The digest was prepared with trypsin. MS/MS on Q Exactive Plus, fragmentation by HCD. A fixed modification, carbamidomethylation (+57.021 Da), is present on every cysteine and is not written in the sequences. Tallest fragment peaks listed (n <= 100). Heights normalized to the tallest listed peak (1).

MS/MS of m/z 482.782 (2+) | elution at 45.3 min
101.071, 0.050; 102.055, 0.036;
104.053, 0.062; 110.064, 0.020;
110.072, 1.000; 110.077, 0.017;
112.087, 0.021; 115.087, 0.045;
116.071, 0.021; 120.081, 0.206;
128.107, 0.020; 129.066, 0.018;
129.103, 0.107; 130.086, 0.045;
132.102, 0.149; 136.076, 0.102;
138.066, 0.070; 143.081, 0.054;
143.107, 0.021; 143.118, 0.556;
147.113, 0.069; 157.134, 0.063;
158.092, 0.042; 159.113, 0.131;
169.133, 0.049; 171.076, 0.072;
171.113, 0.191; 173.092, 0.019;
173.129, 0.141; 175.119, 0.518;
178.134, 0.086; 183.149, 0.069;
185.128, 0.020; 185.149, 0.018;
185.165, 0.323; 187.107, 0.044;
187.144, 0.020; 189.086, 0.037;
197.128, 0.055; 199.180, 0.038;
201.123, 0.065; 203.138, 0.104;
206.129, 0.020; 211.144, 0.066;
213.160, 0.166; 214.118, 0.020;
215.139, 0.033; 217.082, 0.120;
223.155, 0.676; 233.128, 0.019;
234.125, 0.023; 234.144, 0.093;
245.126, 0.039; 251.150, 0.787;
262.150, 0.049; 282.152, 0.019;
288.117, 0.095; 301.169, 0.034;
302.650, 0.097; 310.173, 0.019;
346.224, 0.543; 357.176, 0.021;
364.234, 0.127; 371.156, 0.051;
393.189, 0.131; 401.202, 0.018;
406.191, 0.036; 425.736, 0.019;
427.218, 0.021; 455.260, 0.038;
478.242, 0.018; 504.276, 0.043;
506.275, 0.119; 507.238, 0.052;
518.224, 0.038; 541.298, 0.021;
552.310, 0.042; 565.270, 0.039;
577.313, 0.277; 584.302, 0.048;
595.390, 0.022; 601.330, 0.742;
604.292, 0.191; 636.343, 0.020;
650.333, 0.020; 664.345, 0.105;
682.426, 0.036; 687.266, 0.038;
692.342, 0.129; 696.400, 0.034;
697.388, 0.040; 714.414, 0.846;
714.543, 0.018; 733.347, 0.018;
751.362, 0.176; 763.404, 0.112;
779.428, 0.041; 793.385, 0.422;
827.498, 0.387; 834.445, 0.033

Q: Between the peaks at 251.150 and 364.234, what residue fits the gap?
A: Measured gap 113.084 versus residue mass 113.084: a match to leucine or isoleucine (L/I).

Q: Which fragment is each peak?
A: y1 = 175.12; y4 = 504.28; y5 = 601.33; y5²⁺ = 301.17; y6 = 714.41; y7 = 827.50; b2 = 251.15; b3 = 364.23; y1-NH3 = 158.09; y5-NH3 = 584.30; y6-H2O = 696.40; y6-NH3 = 697.39; b3-H2O = 346.22; a2 = 223.16; internal-LP-CO = 183.15; internal-LT-CO = 187.14; internal-TD-CO = 189.09; internal-LT-H2O = 197.13; internal-LP = 211.14; internal-LT = 215.14; internal-TD = 217.08; internal-PLTD = 427.22; H immonium = 110.07; R-NH3 immonium = 112.09

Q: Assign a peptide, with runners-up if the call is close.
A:
- HLLPLTDR (confident)

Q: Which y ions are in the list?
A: y1, y4, y5, y6 and y7.

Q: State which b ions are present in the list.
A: b2 and b3.

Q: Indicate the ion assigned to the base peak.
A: At m/z 110.072 the ion is H immonium, which denotes the immonium ion of histidine.

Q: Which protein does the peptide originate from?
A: Integrin beta-5 (ITGB5, P18084), residues 219 to 226.